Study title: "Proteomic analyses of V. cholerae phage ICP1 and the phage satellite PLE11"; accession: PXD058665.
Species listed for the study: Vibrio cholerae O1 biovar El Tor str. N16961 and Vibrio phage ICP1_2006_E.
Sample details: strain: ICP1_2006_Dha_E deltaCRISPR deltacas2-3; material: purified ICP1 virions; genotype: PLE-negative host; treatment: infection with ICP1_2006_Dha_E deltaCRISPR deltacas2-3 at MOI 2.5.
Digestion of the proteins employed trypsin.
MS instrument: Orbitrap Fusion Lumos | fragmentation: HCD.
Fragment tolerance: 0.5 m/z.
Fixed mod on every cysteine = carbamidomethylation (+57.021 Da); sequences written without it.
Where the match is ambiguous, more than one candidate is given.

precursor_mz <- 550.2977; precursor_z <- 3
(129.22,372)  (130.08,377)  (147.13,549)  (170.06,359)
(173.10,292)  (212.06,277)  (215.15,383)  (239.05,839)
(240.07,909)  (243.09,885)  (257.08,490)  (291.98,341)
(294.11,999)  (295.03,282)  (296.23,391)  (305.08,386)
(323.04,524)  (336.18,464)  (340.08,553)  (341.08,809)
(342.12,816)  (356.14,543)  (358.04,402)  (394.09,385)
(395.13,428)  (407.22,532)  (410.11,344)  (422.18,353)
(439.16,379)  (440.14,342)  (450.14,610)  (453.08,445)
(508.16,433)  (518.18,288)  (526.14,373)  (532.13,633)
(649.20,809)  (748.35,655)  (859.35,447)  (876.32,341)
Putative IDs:
1. QQTVSTQQVNQLFK, 99%
Elemental formula: C71H117N21O24
Theoretical neutral mass: 1647.8580 Da
Mass error: +8.0 ppm
Explained intensity: 34%
Backbone bonds with an ion: 8 of 13
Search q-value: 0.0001
From protein: Uncharacterized protein ORF71 (ORF71, F1D193)
Protein positions: 39-52
Assigned peaks:
(129.22,372)[n/a]  (130.08,377)[n/a]  (147.13,549)[y1]  (170.06,359)[n/a]
(173.10,292)[n/a]  (212.06,277)[n/a]  (215.15,383)[n/a]  (239.05,839)[b2-H2O]
(240.07,909)[n/a]  (243.09,885)[n/a]  (257.08,490)[b2]  (291.98,341)[n/a]
(294.11,999)[y2]  (295.03,282)[n/a]  (296.23,391)[n/a]  (305.08,386)[n/a]
(323.04,524)[n/a]  (336.18,464)[n/a]  (340.08,553)[b3-H2O]  (341.08,809)[n/a]
(342.12,816)[n/a]  (356.14,543)[n/a]  (358.04,402)[b3]  (394.09,385)[n/a]
(395.13,428)[n/a]  (407.22,532)[y3]  (410.11,344)[n/a]  (422.18,353)[n/a]
(439.16,379)[y7 2+ or b4-H2O]  (440.14,342)[n/a]  (450.14,610)[n/a]  (453.08,445)[n/a]
(508.16,433)[n/a]  (518.18,288)[y4-NH3]  (526.14,373)[n/a]  (532.13,633)[n/a]
(649.20,809)[y5]  (748.35,655)[y6]  (859.35,447)[n/a]  (876.32,341)[y7]